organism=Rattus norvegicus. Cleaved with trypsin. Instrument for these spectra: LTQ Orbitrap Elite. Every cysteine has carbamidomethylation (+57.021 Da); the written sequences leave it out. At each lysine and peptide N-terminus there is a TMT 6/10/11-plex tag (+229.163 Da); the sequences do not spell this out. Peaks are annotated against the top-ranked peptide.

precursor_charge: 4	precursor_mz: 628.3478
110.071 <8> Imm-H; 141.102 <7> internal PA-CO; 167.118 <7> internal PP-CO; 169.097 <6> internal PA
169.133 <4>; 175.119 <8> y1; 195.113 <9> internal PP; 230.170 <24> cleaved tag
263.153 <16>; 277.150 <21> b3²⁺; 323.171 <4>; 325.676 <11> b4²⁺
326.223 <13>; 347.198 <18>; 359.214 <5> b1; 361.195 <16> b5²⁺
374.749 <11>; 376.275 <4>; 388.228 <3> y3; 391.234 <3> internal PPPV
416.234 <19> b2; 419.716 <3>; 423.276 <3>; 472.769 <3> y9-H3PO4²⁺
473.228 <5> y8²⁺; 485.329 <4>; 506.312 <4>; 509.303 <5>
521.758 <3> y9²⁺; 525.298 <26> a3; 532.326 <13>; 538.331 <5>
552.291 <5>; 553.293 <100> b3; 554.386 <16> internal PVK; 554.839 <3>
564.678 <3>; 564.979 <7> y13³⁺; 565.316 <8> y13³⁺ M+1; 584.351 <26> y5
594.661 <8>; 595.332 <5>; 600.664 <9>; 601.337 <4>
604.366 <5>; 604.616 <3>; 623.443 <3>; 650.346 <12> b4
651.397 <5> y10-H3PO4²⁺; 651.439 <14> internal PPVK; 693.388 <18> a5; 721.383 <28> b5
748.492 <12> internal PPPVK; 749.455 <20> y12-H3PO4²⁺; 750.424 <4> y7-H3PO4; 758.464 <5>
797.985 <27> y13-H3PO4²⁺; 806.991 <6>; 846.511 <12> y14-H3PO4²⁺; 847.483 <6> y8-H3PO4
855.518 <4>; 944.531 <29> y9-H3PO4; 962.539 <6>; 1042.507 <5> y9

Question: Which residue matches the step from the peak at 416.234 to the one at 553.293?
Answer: Measured gap 137.059 versus residue mass 137.059: a match to histidine (H).

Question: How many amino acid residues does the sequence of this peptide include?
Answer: 19 residues in total.

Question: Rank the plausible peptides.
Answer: EGHPAPPPVKPPPS(ph)PVNVR [0.99]